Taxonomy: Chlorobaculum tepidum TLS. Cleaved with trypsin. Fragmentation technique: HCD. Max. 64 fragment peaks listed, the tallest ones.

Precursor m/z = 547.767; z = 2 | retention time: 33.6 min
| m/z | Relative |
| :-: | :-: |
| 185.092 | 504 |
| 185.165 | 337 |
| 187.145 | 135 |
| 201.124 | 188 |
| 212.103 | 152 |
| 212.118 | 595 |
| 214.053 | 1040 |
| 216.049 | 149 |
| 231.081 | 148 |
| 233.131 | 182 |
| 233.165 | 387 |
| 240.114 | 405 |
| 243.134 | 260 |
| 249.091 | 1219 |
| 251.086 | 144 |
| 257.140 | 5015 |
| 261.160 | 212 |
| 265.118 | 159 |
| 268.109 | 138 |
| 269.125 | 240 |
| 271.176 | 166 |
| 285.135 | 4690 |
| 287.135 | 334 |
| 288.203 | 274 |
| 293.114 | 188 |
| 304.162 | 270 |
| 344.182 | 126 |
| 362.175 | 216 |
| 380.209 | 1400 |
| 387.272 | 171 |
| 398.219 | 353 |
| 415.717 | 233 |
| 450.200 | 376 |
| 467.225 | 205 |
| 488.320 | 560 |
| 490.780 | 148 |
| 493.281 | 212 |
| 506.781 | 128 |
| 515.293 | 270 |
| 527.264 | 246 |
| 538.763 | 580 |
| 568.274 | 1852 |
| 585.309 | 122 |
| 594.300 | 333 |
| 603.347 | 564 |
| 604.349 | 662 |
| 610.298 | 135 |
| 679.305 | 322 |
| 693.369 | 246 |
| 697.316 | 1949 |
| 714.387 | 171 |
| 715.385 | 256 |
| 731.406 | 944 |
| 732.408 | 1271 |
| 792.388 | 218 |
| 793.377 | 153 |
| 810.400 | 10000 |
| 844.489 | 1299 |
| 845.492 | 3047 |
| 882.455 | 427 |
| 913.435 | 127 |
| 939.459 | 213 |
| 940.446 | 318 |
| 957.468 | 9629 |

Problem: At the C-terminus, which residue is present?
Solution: That is arginine (R).

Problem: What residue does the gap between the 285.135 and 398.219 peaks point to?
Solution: Here the gap is 113.084, a match for leucine or isoleucine (L/I) with its residue mass of 113.084.

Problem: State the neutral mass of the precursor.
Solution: M = (m/z − 1.00728) × 2 = 1093.519 Da.

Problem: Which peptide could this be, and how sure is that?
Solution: HFLETYER (99%)

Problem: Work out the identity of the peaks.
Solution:
m/z 233.165: internal-FL-CO
m/z 243.134: internal-LE
m/z 257.140: a2
m/z 261.160: internal-FL
m/z 265.118: internal-TY
m/z 285.135: b2
m/z 287.135: y2-NH3
m/z 293.114: internal-YE
m/z 304.162: y2
m/z 344.182: internal-LET
m/z 380.209: b3-H2O
m/z 398.219: b3
m/z 450.200: y3-NH3
m/z 467.225: y3
m/z 527.264: b4
m/z 538.763: precursor-H2O(2+)
m/z 568.274: y4
m/z 610.298: b5-H2O
m/z 679.305: y5-H2O
m/z 697.316: y5
m/z 792.388: y6-H2O
m/z 793.377: y6-NH3
m/z 810.400: y6
m/z 939.459: y7-H2O
m/z 940.446: y7-NH3
m/z 957.468: y7
Further peaks fit a co-eluting peptide: TM(ox)LQDTVLR (2+), giving b2 249.091, y2 288.203, b3 362.175, y3 387.272, y4 488.320, y5 603.347, y6 731.406, y7 844.489